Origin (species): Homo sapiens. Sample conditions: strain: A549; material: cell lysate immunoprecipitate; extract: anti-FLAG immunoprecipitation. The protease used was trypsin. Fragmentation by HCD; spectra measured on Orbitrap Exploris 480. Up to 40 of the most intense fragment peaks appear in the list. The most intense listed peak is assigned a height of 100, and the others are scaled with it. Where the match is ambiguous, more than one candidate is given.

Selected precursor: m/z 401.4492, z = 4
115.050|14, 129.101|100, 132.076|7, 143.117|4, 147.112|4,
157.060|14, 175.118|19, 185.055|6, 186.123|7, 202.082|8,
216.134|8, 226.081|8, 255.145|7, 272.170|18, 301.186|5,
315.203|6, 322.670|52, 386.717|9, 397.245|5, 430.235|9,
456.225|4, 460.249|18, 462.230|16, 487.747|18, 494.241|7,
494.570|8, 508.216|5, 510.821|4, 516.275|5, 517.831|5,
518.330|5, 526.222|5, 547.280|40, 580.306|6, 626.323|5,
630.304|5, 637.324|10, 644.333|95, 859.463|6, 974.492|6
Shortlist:
- SNQNGKDSKPSSTPR [near certain, 99%]
Formula: C63H107N23O26 | Calculated monoisotopic mass: 1601.7758 Da | Precursor mass error: -5.0 ppm | Explained intensity: 60% | Protein: Nucleophosmin (NPM1, P06748) | Residues: 207-221 | Precursor neutral mass: 1601.768 Da | Residues whose order the peaks leave open: S1-N2, G5-K6, S12-T13
Peak annotations: y1 175.118, b2-NH3 185.055, int GK 186.123, b2 202.082, int SK 216.134, y2-NH3 255.145, y2 272.170, y6++ 322.670, y7++ 386.717, y8++ 430.235, y4 460.249, y9++ 487.747, y5 547.280, y11++ 580.306, y6-H2O 626.323, y12++ 637.324, y6 644.333, y8 859.463, y9 974.492